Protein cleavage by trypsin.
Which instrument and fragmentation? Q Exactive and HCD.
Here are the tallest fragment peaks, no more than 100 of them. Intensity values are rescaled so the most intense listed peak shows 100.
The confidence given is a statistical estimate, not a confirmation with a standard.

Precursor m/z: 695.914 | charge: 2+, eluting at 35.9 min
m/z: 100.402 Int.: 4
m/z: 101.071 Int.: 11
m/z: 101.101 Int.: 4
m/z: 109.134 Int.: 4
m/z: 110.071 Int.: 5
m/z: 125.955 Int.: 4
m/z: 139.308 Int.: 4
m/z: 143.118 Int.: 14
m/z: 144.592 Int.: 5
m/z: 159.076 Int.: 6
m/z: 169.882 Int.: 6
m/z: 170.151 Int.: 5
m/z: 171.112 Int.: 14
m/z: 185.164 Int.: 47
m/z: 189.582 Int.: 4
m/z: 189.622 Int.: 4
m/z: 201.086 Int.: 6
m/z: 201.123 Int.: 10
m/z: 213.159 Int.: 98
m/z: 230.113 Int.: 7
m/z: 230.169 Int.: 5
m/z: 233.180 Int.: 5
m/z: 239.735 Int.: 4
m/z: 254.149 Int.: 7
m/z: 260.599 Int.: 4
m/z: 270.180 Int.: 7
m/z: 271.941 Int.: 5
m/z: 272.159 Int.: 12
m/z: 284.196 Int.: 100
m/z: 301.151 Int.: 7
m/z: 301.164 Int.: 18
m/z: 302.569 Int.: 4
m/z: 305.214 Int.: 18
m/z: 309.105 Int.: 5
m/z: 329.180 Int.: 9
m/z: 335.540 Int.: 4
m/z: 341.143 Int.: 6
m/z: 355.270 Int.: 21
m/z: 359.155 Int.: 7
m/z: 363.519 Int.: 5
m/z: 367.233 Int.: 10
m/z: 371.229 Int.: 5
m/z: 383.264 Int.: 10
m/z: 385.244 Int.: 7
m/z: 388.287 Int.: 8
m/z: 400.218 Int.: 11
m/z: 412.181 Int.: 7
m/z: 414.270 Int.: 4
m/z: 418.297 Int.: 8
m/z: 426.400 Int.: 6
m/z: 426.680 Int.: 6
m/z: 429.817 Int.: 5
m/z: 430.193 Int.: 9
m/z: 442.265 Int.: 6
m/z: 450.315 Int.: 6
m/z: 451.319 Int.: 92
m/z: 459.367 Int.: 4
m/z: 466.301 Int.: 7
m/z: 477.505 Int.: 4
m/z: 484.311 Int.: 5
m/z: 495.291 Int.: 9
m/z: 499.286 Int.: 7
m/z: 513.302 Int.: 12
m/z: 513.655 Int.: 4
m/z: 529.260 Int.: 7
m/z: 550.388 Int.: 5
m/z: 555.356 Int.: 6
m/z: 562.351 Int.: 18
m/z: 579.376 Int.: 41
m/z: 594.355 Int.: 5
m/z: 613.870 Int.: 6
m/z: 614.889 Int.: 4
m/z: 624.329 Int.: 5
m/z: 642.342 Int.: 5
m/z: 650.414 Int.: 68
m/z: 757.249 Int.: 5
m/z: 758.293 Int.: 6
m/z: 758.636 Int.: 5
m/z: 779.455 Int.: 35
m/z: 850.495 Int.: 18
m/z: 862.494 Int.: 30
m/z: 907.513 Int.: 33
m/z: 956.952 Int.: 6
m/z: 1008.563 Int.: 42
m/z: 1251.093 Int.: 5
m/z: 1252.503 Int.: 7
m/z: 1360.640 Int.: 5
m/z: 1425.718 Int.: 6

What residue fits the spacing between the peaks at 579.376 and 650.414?
The residue matching the gap of 71.038 is alanine (A), residue mass 71.037.

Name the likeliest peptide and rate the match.
1. IVAVTGAEAQK(+304.21) (confidence 99%)

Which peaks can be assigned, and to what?
- 101.071: Imm-Q
- 143.118: int VA-CO
- 159.076: int TG
- 171.112: int VA
- 185.164: a2
- 201.086: int AE
- 201.123: int VT
- 213.159: b2
- 230.113: int TGA
- 254.149: int AVT-H2O
- 270.180: int VAV
- 272.159: int AVT
- 284.196: b3
- 305.214: intact tag
- 329.180: int AVTG
- 355.270: a4
- 359.155: int TGAE
- 371.229: int VAVT
- 383.264: b4
- 451.319: y1
- 466.301: b5-H2O
- 484.311: b5
- 562.351: y2-NH3
- 579.376: y2
- 594.355: b7-H2O
- 650.414: y3
- 779.455: y4
- 850.495: y5
- 907.513: y6
- 1008.563: y7

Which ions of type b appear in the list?
b2, b3, b4 and b5.

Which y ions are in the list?
y1, y2, y3, y4, y5, y6 and y7.